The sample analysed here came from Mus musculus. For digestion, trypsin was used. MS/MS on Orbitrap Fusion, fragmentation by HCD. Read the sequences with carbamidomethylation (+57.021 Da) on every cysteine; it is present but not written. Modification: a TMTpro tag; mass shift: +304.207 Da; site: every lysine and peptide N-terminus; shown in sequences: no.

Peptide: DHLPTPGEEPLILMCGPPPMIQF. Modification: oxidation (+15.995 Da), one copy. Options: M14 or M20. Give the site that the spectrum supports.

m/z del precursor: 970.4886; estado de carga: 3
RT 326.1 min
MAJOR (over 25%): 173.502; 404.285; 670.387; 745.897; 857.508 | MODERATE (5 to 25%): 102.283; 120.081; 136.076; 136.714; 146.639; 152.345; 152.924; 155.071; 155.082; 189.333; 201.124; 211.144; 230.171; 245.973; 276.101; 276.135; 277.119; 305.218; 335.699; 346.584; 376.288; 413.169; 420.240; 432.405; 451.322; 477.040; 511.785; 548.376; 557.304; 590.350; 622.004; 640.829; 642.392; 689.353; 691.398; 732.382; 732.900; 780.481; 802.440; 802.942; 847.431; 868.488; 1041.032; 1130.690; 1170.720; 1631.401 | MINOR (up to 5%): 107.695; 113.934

ion(s): y_6 at 732.382 and b_16++ at 1041.032 | fits: M14 | does not fit: M20. The modification lies on M14, hence DHLPTPGEEPLILM[+15.9949]CGPPPMIQF.

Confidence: good, 95%
Fragment assignments: 732.38 y_6, 420.24 b_1, 557.30 b_2, 670.39 b_3, 335.70 b_3++, 868.49 b_5, 511.79 b_7++, 640.83 b_9++, 689.35 b_10++, 745.90 b_11++, 802.44 b_12++, 1041.03 b_16++, 276.14 y_2-H2O, 277.12 y_2-NH3, 642.39 a_3, 413.17 int(PGEE), 120.08 immonium F, 305.22 tag ion, 802.94 b_12++ M+1